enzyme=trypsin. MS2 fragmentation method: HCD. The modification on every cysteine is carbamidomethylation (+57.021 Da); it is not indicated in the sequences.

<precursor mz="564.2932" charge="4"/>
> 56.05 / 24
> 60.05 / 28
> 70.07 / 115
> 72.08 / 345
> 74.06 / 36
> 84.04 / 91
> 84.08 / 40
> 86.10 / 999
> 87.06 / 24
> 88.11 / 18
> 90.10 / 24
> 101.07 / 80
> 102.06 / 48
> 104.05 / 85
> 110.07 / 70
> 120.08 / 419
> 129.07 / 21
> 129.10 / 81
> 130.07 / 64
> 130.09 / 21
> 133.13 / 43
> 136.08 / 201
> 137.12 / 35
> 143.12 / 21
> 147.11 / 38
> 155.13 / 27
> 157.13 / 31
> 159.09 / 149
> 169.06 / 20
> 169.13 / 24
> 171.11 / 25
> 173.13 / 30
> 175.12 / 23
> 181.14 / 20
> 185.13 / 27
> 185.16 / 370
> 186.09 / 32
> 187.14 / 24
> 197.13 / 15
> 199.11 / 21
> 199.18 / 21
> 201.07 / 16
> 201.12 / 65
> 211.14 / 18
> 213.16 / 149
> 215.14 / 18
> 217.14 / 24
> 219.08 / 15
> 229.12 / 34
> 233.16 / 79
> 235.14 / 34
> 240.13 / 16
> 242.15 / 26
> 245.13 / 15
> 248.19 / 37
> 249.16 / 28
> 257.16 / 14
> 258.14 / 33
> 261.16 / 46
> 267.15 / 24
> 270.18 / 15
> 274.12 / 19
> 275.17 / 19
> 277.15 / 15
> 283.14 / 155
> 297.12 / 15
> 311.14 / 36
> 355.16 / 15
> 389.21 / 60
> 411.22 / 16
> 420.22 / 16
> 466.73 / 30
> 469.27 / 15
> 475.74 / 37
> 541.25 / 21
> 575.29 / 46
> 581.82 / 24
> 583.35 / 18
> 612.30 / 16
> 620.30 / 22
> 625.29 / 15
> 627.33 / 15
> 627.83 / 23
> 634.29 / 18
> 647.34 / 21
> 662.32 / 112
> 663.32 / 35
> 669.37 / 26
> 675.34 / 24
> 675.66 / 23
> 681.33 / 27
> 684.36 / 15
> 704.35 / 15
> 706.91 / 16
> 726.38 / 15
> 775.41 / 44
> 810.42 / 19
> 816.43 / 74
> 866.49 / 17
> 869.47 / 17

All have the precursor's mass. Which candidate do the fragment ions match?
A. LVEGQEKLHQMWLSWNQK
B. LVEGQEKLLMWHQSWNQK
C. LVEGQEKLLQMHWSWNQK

Answer: A (LVEGQEKLHQMWLSWNQK).

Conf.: 99%
Labelled peaks: y1 (147.11) | y1^2 (74.06) | y2 (275.17) | y3 (389.21) | y4 (575.29) | y5 (662.32) | y6 (775.41) | y16^3 (681.33) | b2 (213.16) | b10^2 (581.82) | b11^2 (647.34) | y1-18 (129.10) | y1-17 (130.09) | y2-18 (257.16) | y2-17 (258.14) | a2 (185.16) | internal LS-28 (173.13) | internal GQ (186.09) | internal LS (201.12) | internal VE (229.12) | internal SW (274.12) | imm(S) (60.05) | imm(V) (72.08) | imm(E-18) (84.04) | imm(K-17) (84.08) | imm(L/I) (86.10) | imm(N) (87.06) | imm(Q) (101.07) | imm(E) (102.06) | imm(M) (104.05) | imm(H) (110.07) | imm(W) (159.09)